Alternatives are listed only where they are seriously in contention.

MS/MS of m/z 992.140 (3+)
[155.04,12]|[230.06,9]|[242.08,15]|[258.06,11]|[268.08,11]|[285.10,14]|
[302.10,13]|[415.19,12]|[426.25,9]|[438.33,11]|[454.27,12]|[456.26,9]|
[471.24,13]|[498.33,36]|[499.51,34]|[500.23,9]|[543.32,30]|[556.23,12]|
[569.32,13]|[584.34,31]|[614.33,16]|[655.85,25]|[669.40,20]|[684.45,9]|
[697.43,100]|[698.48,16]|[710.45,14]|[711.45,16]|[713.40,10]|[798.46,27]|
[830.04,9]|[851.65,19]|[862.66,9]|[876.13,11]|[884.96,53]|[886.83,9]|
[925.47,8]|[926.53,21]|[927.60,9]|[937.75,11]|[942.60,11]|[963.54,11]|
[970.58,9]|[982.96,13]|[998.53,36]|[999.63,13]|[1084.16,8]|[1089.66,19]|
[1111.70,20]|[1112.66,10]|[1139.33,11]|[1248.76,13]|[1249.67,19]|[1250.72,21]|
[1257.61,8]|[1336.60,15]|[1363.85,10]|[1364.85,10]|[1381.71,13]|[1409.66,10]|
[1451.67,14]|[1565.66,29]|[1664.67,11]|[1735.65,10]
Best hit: HFADLLPGFLQAVNDSC(+57.02)YQNDDSVLK(+8.01), probability 99%
Modified residues: carbamidomethylation on C17 and a heavy SILAC label on K26
Elemental formula: C125[13C]6H196N32[15N]2O43S
Calculated mass: 2973.4058 Da
Matched intensity: 48%
Taxon: Homo sapiens
Neutral mass: 2973.398 Da
Residues whose order the peaks leave open: H1-F2, A3-D4, P7-G8, Q11-A12, S23-L25
Marked peaks: 155.04 (y1) | 285.10 (b2) | 426.25 (b8++) | 454.27 (y4) | 471.24 (b4) | 569.32 (y5) | 584.34 (b5) | 655.85 (b12++) | 684.45 (y6) | 697.43 (b6) | 698.48 (b6 isotope) | 798.46 (y7) | 926.53 (y8) | 927.60 (y8 isotope) | 970.58 (a9) | 998.53 (b9) | 999.63 (b9 isotope) | 1089.66 (y9) | 1111.70 (b10) | 1112.66 (b10 isotope) | 1249.67 (y10) | 1336.60 (y11) | 1409.66 (b13) | 1451.67 (y12) | 1565.66 (y13) | 1664.67 (y14)

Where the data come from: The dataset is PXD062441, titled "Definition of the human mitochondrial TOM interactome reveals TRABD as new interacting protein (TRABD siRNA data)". Species: Homo sapiens. The sample: strain: HEK293 Flp-In T-REx; material: whole cell lysate; medium: SILAC DMEM high glucose with 10% dialyzed FBS; time: 72 h after siRNA transfection; silac mix: TRABD siRNA versus non-targeting siRNA. The sample was digested using trypsin. The mass spectrometer used was Orbitrap Ascend, with HCD as the fragmentation method. Fragments were measured at unit resolution, so match them within 0.5 m/z.